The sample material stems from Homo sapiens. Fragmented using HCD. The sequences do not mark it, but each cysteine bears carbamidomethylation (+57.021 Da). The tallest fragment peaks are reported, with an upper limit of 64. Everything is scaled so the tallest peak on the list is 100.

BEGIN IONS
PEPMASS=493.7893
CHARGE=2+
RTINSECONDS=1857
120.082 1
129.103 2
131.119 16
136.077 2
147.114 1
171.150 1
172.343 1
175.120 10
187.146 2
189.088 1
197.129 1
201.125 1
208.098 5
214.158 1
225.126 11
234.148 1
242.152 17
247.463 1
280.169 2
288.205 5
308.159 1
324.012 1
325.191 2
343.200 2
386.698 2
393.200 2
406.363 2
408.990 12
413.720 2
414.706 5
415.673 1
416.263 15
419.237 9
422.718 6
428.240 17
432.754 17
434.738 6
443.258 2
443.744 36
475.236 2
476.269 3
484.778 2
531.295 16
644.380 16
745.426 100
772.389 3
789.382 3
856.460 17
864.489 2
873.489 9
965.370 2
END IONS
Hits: {"IQTLDQIR": "almost certain, 99%"}
Modifications: none
Chemical formula: C42H75N13O14
Error: +8.5 ppm
Protein match: Serine/threonine-protein phosphatase 4 catalytic subunit (PPP4C, P60510)
Protein's organism: Homo sapiens
Precursor neutral mass: 985.564 Da
Residues whose order the peaks leave open: none
Peak assignments: y1 175.120; a2 214.158; b2-NH3 225.126; b2 242.152; y2 288.205; b3-H2O 325.191; b3 343.200; y3 416.263; y7-H2O²⁺ 428.240; y4 531.295; y5 644.380; y6 745.426; y7-NH3 856.460; y7 873.489